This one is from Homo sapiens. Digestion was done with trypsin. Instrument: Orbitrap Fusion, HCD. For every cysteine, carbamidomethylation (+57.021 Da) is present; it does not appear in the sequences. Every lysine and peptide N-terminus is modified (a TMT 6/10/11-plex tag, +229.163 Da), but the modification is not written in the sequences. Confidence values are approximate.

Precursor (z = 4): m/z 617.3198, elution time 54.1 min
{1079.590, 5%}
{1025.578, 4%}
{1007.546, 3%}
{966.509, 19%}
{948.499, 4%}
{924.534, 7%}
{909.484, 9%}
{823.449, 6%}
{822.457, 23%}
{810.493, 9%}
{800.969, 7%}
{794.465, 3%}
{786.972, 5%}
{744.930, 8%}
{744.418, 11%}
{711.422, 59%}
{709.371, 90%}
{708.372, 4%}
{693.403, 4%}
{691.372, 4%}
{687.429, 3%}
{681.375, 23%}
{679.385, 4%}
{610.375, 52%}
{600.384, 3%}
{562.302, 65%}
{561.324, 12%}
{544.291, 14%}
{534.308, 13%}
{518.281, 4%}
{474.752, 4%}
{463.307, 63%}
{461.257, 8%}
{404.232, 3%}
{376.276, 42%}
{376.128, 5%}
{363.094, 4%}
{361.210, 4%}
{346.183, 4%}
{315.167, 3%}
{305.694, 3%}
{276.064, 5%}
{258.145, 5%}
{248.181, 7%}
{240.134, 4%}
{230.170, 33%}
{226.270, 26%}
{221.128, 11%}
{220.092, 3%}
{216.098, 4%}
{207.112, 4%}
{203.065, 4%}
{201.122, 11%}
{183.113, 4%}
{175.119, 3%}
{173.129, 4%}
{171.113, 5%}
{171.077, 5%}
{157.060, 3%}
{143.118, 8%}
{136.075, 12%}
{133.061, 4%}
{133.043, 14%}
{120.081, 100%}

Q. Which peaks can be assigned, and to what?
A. {"376.276": "y1", "463.307": "y2", "610.375": "y3", "305.694": "y3^2+", "711.422": "y4", "810.493": "y5", "924.534": "y6", "1025.578": "y7", "404.232": "b2", "461.257": "b3", "562.302": "b4", "709.371": "b5", "822.457": "b6", "909.484": "b7", "966.509": "b8", "1079.590": "b9", "544.291": "b4-H2O", "948.499": "b8-H2O", "534.308": "a4", "681.375": "a5", "794.465": "a6", "143.118": "int GL-CO", "171.113": "int GL", "173.129": "int LS-CO", "183.113": "int LS-H2O", "201.122": "int LS", "203.065": "int SD", "216.098": "int TN", "240.134": "int LSG-H2O", "258.145": "int LSG", "276.064": "int DC", "315.167": "int TNV", "363.094": "int SDC", "376.128": "int CTN", "120.081": "F immonium", "133.043": "C(cam) immonium", "230.170": "whole tag"}

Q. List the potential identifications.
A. SSGTFLSGLSDCTNVTFSK
P(correct): 99%
Also possible: none

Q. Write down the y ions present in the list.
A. y1, y2, y3, y4, y5, y6 and y7.

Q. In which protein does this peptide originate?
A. RRP12-like protein (RRP12, Q5JTH9), residues 91 to 109.